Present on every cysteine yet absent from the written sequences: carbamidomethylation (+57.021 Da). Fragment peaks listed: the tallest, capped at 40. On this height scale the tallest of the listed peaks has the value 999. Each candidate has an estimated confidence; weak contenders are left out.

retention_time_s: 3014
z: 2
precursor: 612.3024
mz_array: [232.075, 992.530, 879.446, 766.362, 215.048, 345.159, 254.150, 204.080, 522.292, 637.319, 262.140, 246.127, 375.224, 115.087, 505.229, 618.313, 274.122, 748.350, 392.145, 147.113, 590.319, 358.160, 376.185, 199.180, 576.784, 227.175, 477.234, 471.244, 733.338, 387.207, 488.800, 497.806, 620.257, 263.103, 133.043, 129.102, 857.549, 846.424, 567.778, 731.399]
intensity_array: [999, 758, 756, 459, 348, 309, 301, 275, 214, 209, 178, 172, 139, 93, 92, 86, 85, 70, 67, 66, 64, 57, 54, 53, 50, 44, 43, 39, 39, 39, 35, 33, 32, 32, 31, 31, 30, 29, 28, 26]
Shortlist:
- ACLLEDFLDK 99%
Formula: C54H86N12O18S
Precursor mass error: -0.1 ppm
Intensity explained: 82%
Observed mass: 1222.590 Da
Order not shown by the fragments: none
Annotation: {"y1": 147.113, "y2": 262.140, "y3": 375.224, "y4": 522.292, "y5": 637.319, "y6": 766.362, "y7": 879.446, "y8": 992.530, "y9^2+": 576.784, "b2": 232.075, "b3": 345.159, "y1-18": 129.102, "y6-18": 748.350, "y9-18^2+": 567.778, "a2": 204.080, "internal LL-28": 199.180, "internal LL": 227.175, "internal CL-28": 246.127, "internal DF": 263.103, "internal CL": 274.122, "internal LED": 358.160, "internal DFL": 376.185, "internal CLL": 387.207, "internal EDF": 392.145, "internal LLED": 471.244, "internal LEDF": 505.229, "immonium C(cam)": 133.043}

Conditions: Recorded for this sample: run type: standard. Peptide fragmentation: HCD. Origin: chemical peptide synthesis.